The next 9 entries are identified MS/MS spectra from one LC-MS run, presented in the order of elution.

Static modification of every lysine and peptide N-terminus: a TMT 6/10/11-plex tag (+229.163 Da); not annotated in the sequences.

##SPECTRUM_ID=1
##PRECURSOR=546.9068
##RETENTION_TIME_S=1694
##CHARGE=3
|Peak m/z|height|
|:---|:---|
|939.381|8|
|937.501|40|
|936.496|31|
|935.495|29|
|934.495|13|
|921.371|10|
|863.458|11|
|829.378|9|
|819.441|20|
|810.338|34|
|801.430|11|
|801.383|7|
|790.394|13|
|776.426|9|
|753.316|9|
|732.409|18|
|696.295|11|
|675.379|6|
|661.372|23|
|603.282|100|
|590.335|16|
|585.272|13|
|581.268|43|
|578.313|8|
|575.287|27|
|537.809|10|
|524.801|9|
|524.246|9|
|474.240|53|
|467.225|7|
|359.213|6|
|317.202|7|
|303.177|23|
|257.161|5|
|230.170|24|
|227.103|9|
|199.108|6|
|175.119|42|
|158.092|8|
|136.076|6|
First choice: EDEPEGGDGGYER
Chance of being right: 0.99
Theoretical neutral mass: 1637.7008 Da
Precursor mass error: -1.4 ppm
Protein's organism: Drosophila melanogaster
Measured neutral mass: 1637.699 Da
Assigned peaks: {"603.282": "b3", "474.240": "b2", "581.268": "y5", "175.119": "y1", "810.338": "y8", "575.287": "a3", "230.170": "intact tag", "585.272": "b3-H2O", "696.295": "y6", "921.371": "y9-H2O", "524.246": "y4", "753.316": "y7", "829.378": "b5", "227.103": "internal EP", "939.381": "y9", "158.092": "y1-NH3", "467.225": "y3", "801.383": "a5", "136.076": "Y immonium", "199.108": "internal EP-CO", "359.213": "b1"}

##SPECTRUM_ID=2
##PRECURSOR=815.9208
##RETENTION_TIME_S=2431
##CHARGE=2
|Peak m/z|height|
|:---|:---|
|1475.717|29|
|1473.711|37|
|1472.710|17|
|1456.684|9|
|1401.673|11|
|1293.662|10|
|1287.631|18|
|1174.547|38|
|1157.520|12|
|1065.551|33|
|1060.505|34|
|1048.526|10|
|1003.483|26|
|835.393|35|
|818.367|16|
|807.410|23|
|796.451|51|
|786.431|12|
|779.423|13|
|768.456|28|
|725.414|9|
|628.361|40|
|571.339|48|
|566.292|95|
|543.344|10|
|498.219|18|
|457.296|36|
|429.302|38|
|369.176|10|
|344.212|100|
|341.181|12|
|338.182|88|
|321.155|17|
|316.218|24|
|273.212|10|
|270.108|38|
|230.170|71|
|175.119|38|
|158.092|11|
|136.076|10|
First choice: NINGPAPGDVEYR
Chance of being right: 0.99
Theoretical neutral mass: 1629.8314 Da
Precursor mass error: -2.7 ppm
Protein's organism: Drosophila melanogaster
Measured neutral mass: 1629.827 Da
Assigned peaks: {"344.212": "b1", "566.292": "y4", "338.182": "y2", "230.170": "intact tag", "796.451": "b6", "571.339": "b3", "628.361": "b4", "270.108": "internal PGD", "175.119": "y1", "1174.547": "y11", "429.302": "a2", "457.296": "b2", "835.393": "y7", "1060.505": "y10", "1065.551": "b9", "768.456": "a6", "1003.483": "y9", "316.218": "a1", "807.410": "prec-NH3^2", "498.219": "internal PGDVE", "1287.631": "y12", "321.155": "y2-NH3", "818.367": "y7-NH3", "779.423": "b6-NH3", "1157.520": "y11-NH3", "158.092": "y1-NH3", "1048.526": "b9-NH3", "369.176": "internal PGDV", "543.344": "a3", "1293.662": "b11", "136.076": "Y immonium", "725.414": "b5"}

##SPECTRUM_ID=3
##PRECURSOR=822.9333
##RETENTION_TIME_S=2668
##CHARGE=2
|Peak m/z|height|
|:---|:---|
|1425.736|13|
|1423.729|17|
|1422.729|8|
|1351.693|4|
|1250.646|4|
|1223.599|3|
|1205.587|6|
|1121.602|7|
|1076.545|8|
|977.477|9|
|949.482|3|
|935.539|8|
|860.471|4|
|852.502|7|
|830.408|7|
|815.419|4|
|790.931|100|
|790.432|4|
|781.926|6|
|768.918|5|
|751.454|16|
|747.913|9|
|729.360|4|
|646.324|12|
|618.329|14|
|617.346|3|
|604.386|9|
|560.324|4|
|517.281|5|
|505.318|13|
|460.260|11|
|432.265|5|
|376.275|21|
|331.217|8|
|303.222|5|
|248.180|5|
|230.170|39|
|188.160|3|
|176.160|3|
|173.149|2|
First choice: TEGEM(ox)TFVEK
Chance of being right: 0.99
Theoretical neutral mass: 1643.8482 Da
Precursor mass error: +2.3 ppm
Protein's organism: Drosophila melanogaster
Measured neutral mass: 1643.852 Da
Assigned peaks: {"790.931": "prec-CH4SO^2", "230.170": "intact tag", "376.275": "y1", "751.454": "y4", "618.329": "a4", "505.318": "y2", "646.324": "b4", "460.260": "b2", "977.477": "b7-CH4SO", "604.386": "y3", "331.217": "b1", "1076.545": "b8-CH4SO", "935.539": "y6-CH4SO", "852.502": "y5", "1121.602": "y8-CH4SO", "830.408": "b6-CH4SO", "1205.587": "b9-CH4SO", "432.265": "a2", "303.222": "a1", "517.281": "b3", "729.360": "b5-CH4SO", "1250.646": "y9-CH4SO"}

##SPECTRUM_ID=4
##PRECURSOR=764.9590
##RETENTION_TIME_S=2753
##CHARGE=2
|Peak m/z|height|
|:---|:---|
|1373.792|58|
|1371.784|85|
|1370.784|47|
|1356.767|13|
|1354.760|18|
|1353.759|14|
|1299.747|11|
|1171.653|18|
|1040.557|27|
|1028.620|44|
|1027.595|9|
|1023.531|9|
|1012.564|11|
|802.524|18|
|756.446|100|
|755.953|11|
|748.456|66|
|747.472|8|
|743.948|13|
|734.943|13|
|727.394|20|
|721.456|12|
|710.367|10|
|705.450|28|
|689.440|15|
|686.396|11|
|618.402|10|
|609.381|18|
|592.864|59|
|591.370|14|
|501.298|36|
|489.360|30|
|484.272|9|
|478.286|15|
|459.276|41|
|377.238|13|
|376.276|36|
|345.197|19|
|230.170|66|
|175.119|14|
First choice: DRPEIAELK
Chance of being right: 0.99
Theoretical neutral mass: 1527.9026 Da
Precursor mass error: +0.5 ppm
Measured neutral mass: 1527.903 Da
Assigned peaks: {"756.446": "prec-NH3^2", "230.170": "intact tag", "592.864": "y8^2", "1028.620": "y7", "376.276": "y1", "501.298": "b2", "489.360": "y2", "1040.557": "b7", "727.394": "b4", "345.197": "b1", "802.524": "y5", "689.440": "y4", "755.953": "prec-H2O^2", "1012.564": "a7", "618.402": "y3", "710.367": "b4-NH3", "484.272": "b2-NH3", "1023.531": "b7-NH3"}

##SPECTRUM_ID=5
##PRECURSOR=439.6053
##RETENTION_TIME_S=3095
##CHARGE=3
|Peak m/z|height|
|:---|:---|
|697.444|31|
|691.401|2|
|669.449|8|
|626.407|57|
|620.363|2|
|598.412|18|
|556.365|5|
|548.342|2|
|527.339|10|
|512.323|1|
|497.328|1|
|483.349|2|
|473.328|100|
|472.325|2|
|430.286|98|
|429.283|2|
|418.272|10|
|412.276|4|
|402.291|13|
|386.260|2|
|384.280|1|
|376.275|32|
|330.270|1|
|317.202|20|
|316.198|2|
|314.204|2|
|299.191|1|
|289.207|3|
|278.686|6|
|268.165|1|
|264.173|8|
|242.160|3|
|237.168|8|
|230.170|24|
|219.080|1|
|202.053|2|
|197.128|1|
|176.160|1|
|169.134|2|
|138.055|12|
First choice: SLPVAM(ox)PK
Chance of being right: 0.99
Theoretical neutral mass: 1315.7939 Da
Precursor mass error: +0.1 ppm
Measured neutral mass: 1315.794 Da
Assigned peaks: {"473.328": "y2", "430.286": "b2", "626.407": "b4", "376.275": "y1", "697.444": "b5", "230.170": "intact tag", "317.202": "b1", "598.412": "a4", "402.291": "a2", "418.272": "prec-CH4SO^3", "527.339": "b3", "237.168": "y2^2", "669.449": "a5", "556.365": "y3-CH4SO", "412.276": "b2-H2O", "289.207": "a1", "169.134": "internal PV-CO", "620.363": "y3", "691.401": "y4", "197.128": "internal PV", "268.165": "internal PVA", "219.080": "internal AM(ox)"}

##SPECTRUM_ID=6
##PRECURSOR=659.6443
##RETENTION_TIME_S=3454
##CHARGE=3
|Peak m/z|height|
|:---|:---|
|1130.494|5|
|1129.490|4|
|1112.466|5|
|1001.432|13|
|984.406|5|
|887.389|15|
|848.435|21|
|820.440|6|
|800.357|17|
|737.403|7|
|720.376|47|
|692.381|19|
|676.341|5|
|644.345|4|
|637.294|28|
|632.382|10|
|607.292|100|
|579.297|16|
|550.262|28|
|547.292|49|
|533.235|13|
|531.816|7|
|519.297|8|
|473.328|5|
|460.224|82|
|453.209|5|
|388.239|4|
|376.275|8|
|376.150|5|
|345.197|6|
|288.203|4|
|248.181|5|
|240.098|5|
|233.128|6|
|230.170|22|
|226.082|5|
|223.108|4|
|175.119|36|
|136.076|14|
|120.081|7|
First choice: DDFLQQNSYSPYDR
Chance of being right: 0.99
Theoretical neutral mass: 1975.9115 Da
Precursor mass error: -0.2 ppm
Protein's organism: Drosophila melanogaster
Measured neutral mass: 1975.911 Da
Assigned peaks: {"607.292": "b3", "460.224": "b2", "720.376": "b4", "175.119": "y1", "637.294": "y5", "550.262": "y4", "230.170": "intact tag", "848.435": "b5", "692.381": "a4", "800.357": "y6", "579.297": "a3", "887.389": "y7", "136.076": "Y immonium", "533.235": "y4-NH3", "1001.432": "y8", "120.081": "F immonium", "345.197": "b1", "820.440": "a5", "376.150": "internal PYD", "1112.466": "y9-NH3", "453.209": "y3", "1130.494": "y9 M+1", "984.406": "y8-NH3", "1129.490": "y9"}

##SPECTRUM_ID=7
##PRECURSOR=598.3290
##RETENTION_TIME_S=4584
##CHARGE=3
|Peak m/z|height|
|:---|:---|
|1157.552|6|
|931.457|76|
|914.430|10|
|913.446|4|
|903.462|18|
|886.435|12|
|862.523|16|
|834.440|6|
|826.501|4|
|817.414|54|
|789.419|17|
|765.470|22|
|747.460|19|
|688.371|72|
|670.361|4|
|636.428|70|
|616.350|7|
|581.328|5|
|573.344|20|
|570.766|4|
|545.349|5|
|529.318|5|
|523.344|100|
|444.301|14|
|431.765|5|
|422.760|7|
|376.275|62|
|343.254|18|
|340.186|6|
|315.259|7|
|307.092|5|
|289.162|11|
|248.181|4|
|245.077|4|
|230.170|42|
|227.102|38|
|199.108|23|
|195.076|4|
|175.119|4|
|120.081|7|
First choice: LTEDENPELFK
Chance of being right: 0.99
Theoretical neutral mass: 1791.9660 Da
Precursor mass error: -0.5 ppm
Protein's organism: Drosophila melanogaster
Measured neutral mass: 1791.965 Da
Assigned peaks: {"523.344": "y2", "931.457": "b6", "688.371": "b4", "636.428": "y3", "376.275": "y1", "817.414": "b5", "230.170": "intact tag", "227.102": "internal PE", "199.108": "internal PE-CO", "765.470": "y4", "573.344": "b3", "747.460": "y4-H2O", "903.462": "a6", "343.254": "b1", "789.419": "a5", "862.523": "y5", "444.301": "b2", "914.430": "b6-NH3", "120.081": "F immonium", "422.760": "y5-H2O^2", "315.259": "a1", "340.186": "internal PEL", "1157.552": "b8", "431.765": "y5^2", "545.349": "a3", "245.077": "internal ED", "670.361": "b4-H2O", "913.446": "b6-H2O"}

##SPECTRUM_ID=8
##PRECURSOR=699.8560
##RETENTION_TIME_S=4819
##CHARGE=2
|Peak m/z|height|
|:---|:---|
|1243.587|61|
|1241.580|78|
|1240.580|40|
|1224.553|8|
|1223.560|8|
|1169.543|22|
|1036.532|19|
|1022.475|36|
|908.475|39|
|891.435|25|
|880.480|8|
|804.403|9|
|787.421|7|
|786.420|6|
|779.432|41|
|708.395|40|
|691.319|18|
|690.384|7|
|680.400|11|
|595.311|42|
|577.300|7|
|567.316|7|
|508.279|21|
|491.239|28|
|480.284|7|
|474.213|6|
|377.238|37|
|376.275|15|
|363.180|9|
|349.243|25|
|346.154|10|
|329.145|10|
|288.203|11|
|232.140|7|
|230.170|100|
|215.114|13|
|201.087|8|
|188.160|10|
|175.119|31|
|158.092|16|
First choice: FMSIAEQMGR
Chance of being right: 0.99
Theoretical neutral mass: 1397.6998 Da
Precursor mass error: -1.7 ppm
Measured neutral mass: 1397.697 Da
Assigned peaks: {"230.170": "intact tag", "595.311": "b3", "779.432": "b5", "708.395": "b4", "908.475": "b6", "377.238": "b1", "1022.475": "y9", "175.119": "y1", "491.239": "y4", "349.243": "a1", "891.435": "y8", "508.279": "b2", "1036.532": "b7", "691.319": "y6", "158.092": "y1-NH3", "215.114": "y2-NH3", "680.400": "a4", "346.154": "y3-NH3", "329.145": "internal AEQ", "804.403": "y7", "363.180": "y3", "201.087": "internal AE", "880.480": "a6", "232.140": "y2", "480.284": "a2", "577.300": "b3-H2O", "567.316": "a3", "690.384": "b4-H2O", "474.213": "y4-NH3"}

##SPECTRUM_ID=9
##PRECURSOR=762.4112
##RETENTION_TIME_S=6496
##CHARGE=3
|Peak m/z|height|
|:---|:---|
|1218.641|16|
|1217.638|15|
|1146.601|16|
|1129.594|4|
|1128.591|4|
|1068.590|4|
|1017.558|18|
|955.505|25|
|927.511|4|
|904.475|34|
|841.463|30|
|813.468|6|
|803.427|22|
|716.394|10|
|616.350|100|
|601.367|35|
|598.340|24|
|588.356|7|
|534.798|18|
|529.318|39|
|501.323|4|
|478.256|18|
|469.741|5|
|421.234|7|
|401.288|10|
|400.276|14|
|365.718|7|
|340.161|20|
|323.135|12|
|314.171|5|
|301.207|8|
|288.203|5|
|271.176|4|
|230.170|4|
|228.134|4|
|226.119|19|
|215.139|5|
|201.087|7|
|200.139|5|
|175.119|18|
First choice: AVESPQNLAELTSDAELLR
Chance of being right: 0.99
Theoretical neutral mass: 2284.2113 Da
Precursor mass error: +0.2 ppm
Protein's organism: Drosophila melanogaster
Measured neutral mass: 2284.212 Da
Assigned peaks: {"616.350": "b4", "529.318": "b3", "601.367": "y5", "904.475": "y8", "841.463": "b6", "955.505": "b7", "598.340": "b4-H2O", "803.427": "y7", "340.161": "internal PQN", "226.119": "internal PQ", "1017.558": "y9", "175.119": "y1", "1218.641": "y11 M+1", "1146.601": "y10", "1217.638": "y11", "400.276": "b2", "401.288": "y3", "716.394": "y6", "301.207": "b1", "588.356": "a4", "201.087": "internal AE", "813.468": "a6", "314.171": "internal LAE", "288.203": "y2", "200.139": "internal NL-CO", "215.139": "internal LT", "228.134": "internal NL", "230.170": "intact tag", "271.176": "y2-NH3", "927.511": "a7", "501.323": "a3", "1129.594": "y10-H2O M+1", "1128.591": "y10-H2O", "1068.590": "b8"}

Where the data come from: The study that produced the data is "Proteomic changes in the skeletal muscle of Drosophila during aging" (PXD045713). Species sampled: Drosophila melanogaster. The sample: run type: fraction series; strain: w1118; material: thorax (skeletal muscle), male; mixed conditions: age 1 week and 8 weeks; fraction: 7. Peptides were produced with trypsin as the protease. Mass spectrometer Orbitrap Fusion, fragmentation HCD.